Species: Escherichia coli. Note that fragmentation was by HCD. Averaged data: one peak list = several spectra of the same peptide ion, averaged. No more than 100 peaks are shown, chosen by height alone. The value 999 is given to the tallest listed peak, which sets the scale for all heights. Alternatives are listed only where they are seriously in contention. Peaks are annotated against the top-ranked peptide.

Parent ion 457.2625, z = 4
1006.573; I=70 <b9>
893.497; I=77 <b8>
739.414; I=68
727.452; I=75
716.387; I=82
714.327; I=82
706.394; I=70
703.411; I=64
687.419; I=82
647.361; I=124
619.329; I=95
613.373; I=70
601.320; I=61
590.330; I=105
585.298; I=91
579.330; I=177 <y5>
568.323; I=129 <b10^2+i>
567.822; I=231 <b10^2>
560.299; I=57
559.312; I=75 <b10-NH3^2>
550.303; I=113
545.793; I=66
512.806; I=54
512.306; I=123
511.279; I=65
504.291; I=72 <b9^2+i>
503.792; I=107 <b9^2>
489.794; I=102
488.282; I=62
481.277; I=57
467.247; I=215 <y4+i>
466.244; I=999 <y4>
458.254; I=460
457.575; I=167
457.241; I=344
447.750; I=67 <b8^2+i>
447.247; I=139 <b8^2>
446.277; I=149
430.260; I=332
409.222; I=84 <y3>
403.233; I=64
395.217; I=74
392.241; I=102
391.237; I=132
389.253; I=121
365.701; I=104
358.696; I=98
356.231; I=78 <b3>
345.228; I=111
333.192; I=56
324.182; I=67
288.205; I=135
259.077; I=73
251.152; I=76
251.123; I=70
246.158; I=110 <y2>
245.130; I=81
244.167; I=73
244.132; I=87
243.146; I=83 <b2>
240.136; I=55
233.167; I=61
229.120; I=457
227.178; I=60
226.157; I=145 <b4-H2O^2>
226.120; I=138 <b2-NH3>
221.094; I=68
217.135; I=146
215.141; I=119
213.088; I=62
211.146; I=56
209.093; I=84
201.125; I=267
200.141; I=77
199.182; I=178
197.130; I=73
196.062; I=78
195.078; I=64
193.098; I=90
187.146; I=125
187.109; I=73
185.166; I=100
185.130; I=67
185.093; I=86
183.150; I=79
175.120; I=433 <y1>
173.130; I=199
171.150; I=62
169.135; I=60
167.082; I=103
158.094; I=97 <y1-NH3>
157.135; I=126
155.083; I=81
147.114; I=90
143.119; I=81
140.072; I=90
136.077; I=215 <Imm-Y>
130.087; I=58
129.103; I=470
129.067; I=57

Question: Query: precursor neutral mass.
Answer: First m/z − 1.00728, then × 4: 1825.021 Da.

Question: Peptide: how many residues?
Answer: 16 residues long.

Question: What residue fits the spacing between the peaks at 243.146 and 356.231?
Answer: Observed 113.085, residue mass 113.084, matched to leucine or isoleucine (L/I).

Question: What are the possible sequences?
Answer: NKLLTEHGIQLLGYAR (confidence 98%)